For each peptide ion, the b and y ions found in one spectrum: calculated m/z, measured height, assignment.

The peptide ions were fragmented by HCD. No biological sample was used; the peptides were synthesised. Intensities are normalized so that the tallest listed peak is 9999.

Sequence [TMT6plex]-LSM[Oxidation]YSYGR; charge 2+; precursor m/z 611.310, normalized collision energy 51
mz:175.1190 ab:9999 <y1>
mz:232.1404 ab:2199 <y2>
mz:343.2543 ab:6098 <b1>
mz:395.2037 ab:3300 <y3>
mz:430.2863 ab:8197 <b2>
mz:482.2358 ab:1700 <y4>
mz:577.3217 ab:900 <b3>
mz:645.2991 ab:1600 <y5>

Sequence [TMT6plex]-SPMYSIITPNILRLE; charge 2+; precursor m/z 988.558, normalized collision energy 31
mz:261.1445 ab:200 <y2>
mz:317.2022 ab:9999 <b1>
mz:417.2456 ab:300 <y3>
mz:530.3297 ab:400 <y4>
mz:545.2955 ab:1200 <b3>
mz:708.3588 ab:1600 <b4>
mz:795.3909 ab:1500 <b5>
mz:830.4606 ab:700 <y14++>
mz:854.5094 ab:2199 <y7>
mz:858.4894 ab:1899 <b13++>
mz:908.4749 ab:1600 <b6>
mz:915.0314 ab:1400 <b14++>
mz:955.5571 ab:1700 <y8>
mz:1021.5590 ab:1500 <b7>
mz:1068.6411 ab:1400 <y9>
mz:1122.6067 ab:1700 <b8>
mz:1181.7252 ab:400 <y10>
mz:1268.7573 ab:800 <y11>
mz:1431.8206 ab:400 <y12>
mz:1659.9138 ab:700 <y14>

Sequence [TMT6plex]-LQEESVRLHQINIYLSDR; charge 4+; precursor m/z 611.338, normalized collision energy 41
mz:175.1190 ab:9999 <y1>
mz:290.1459 ab:500 <y2>
mz:343.2543 ab:3300 <b1>
mz:377.1779 ab:2199 <y3>
mz:441.2524 ab:300 <b9+++>
mz:471.3128 ab:2900 <b2>
mz:483.9386 ab:500 <b10+++>
mz:490.2620 ab:3798 <y4>
mz:536.3034 ab:6899 <b7++>
mz:592.8455 ab:1700 <b8++>
mz:600.3555 ab:2800 <b3>
mz:653.3253 ab:4199 <y5>
mz:661.3749 ab:6098 <b9++>
mz:718.4020 ab:200 <b16+++>
mz:725.4042 ab:2099 <b10++>
mz:729.3980 ab:1700 <b4>
mz:766.4094 ab:1500 <y6>
mz:816.4301 ab:1800 <b5>
mz:838.9677 ab:900 <b12++>
mz:880.4523 ab:1899 <y7>
mz:915.4985 ab:1000 <b6>
mz:993.5364 ab:400 <y8>
mz:1071.5996 ab:300 <b7>
mz:1184.6836 ab:300 <b8>

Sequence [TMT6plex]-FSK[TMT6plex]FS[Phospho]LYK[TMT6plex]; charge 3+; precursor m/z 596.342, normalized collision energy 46
mz:376.2757 ab:9999 <y1>
mz:377.2386 ab:4899 <b1>
mz:411.2679 ab:1800 <b3++>
mz:464.2707 ab:2500 <b2>
mz:484.8021 ab:900 <b4++>
mz:539.3391 ab:4699 <y2>
mz:652.4232 ab:2300 <y3>
mz:821.5286 ab:400 <b3>
mz:968.5970 ab:400 <b4>

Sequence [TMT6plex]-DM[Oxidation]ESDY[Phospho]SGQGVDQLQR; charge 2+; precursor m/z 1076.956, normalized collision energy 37
mz:175.1190 ab:3999 <y1>
mz:303.1775 ab:1300 <y2>
mz:345.1971 ab:6201 <b1>
mz:416.2616 ab:1100 <y3>
mz:492.2325 ab:500 <b2>
mz:544.3202 ab:9999 <y4>
mz:621.2751 ab:700 <b3>
mz:659.3471 ab:1200 <y5>
mz:708.3072 ab:300 <b4>
mz:815.4370 ab:1300 <y7>
mz:823.3341 ab:900 <b5>
mz:943.4955 ab:300 <y8>
mz:1000.5170 ab:900 <y9>
mz:1066.3638 ab:200 <b6>
mz:1087.5491 ab:800 <y10>
mz:1153.3958 ab:100 <b7>
mz:1210.4172 ab:100 <b8>
mz:1330.5787 ab:1200 <y11>
mz:1338.4758 ab:100 <b9>
mz:1395.4973 ab:100 <b10>
mz:1445.6057 ab:300 <y12>
mz:1532.6377 ab:500 <y13>
mz:1609.5927 ab:200 <b12>
mz:1661.6803 ab:100 <y14>

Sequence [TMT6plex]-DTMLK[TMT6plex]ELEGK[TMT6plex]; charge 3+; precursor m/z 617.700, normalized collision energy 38
mz:345.1971 ab:8197 <b1>
mz:376.2757 ab:3899 <y1>
mz:433.2972 ab:9799 <y2>
mz:446.2448 ab:3100 <b2>
mz:524.3173 ab:4299 <b5++>
mz:562.3398 ab:6401 <y3>
mz:577.2853 ab:3501 <b3>
mz:581.3658 ab:3701 <y6++>
mz:588.8386 ab:9999 <b6++>
mz:637.9078 ab:3300 <y7++>
mz:645.3806 ab:4599 <b7++>
mz:675.4238 ab:6000 <y4>
mz:690.3694 ab:2800 <b4>
mz:703.4281 ab:2600 <y8++>
mz:709.9019 ab:5297 <b8++>
mz:738.4127 ab:1100 <b9++>
mz:753.9519 ab:8100 <y9++>
mz:804.4664 ab:4399 <y5>

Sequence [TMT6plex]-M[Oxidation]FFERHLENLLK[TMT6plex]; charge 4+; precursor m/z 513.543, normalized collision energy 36
mz:245.1835 ab:200 <y2++>
mz:365.1865 ab:300 <b6+++>
mz:376.2757 ab:9999 <y1>
mz:377.2056 ab:200 <b1>
mz:402.8812 ab:100 <b7+++>
mz:445.8954 ab:1100 <b8+++>
mz:478.7467 ab:800 <b5++>
mz:483.9097 ab:1600 <b9+++>
mz:489.3598 ab:6601 <y2>
mz:521.6044 ab:100 <b10+++>
mz:524.2740 ab:400 <b2>
mz:547.2762 ab:2600 <b6++>
mz:602.4438 ab:700 <y3>
mz:603.8182 ab:900 <b7++>
mz:668.3395 ab:1700 <b8++>
mz:671.3424 ab:200 <b3>
mz:716.4868 ab:500 <y4>
mz:725.3610 ab:5200 <b9++>
mz:781.9030 ab:600 <b10++>
mz:800.3850 ab:100 <b4>
mz:956.4861 ab:100 <b5>

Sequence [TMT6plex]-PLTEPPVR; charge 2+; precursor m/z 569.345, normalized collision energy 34
mz:175.1190 ab:3200 <y1>
mz:440.3070 ab:800 <b2>
mz:468.2929 ab:9999 <y4>
mz:541.3547 ab:1400 <b3>
mz:597.3355 ab:300 <y5>
mz:670.3973 ab:8900 <b4>
mz:698.3832 ab:800 <y6>
mz:767.4501 ab:600 <b5>
mz:811.4672 ab:400 <y7>
mz:864.5028 ab:100 <b6>
mz:963.5712 ab:1100 <b7>